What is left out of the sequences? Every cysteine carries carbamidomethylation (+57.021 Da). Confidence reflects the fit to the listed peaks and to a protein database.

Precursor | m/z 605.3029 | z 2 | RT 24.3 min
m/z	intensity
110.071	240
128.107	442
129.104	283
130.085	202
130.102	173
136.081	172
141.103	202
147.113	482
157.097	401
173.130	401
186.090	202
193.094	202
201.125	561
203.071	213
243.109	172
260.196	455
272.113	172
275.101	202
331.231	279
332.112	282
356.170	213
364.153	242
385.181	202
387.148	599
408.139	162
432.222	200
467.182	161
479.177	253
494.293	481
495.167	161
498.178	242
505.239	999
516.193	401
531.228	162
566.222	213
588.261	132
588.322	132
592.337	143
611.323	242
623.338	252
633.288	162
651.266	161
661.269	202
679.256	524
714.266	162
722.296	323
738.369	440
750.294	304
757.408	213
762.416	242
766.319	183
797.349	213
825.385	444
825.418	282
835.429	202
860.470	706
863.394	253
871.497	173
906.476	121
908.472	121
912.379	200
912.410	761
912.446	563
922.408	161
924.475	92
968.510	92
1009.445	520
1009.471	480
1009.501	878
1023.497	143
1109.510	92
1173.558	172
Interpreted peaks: 130.09 = y1-NH3, 147.11 = y1, 173.13 = a2, 201.13 = b2, 260.20 = y2, 331.23 = y3, 387.15 = internal PSSD, 408.14 = internal DEY, 479.18 = internal DEYA, 494.29 = y4, 495.17 = internal SDEY, 505.24 = y9^2, 516.19 = internal PSSDE, 623.34 = y5, 679.26 = internal PSSDEY, 738.37 = y6, 825.39 = y7, 912.45 = y8, 1009.47 = y9
Peptide matches:
1. VTPSSDEYALK (99%)
Elemental formula: C53H84N12O20
Cleavages seen: 9 of 10
Precursor neutral mass: 1208.591 Da
Residues whose order the peaks leave open: V1-T2

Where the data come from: organism=Mus musculus. Enzyme used for proteolysis: trypsin. Mass spectrometer: TripleTOF 5600.